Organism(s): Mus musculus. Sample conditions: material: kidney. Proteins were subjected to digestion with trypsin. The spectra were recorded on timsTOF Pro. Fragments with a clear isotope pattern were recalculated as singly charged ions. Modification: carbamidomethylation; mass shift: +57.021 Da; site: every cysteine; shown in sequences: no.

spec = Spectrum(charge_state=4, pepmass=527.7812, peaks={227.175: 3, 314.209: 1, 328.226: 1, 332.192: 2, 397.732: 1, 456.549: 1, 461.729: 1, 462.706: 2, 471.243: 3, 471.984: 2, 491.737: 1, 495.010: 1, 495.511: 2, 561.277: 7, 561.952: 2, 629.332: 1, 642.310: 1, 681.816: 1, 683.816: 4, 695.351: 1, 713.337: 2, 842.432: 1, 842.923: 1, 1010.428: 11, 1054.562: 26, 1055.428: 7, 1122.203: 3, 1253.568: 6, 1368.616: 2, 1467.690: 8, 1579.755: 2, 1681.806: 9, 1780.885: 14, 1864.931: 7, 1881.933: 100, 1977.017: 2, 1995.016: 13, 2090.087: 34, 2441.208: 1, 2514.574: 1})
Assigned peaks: {"y3 +QGK": 332.192, "y12": 1253.568, "y13 2+ +I": 683.816, "y14 +T": 1467.690, "y15 +K(hib)": 1681.806, "y15 3+": 561.277, "y16 +V": 1780.885, "y17 +T": 1881.933, "y18 +L": 1995.016, "b2 +LL": 227.175, "b3 +T": 328.226, "y17-NH3": 1864.931, "y18-H2O": 1977.017, "int(VK(hib))": 314.209}
Best candidate: LLTVK(hib)TISHESGEHSAQGK
Estimated probability: 40%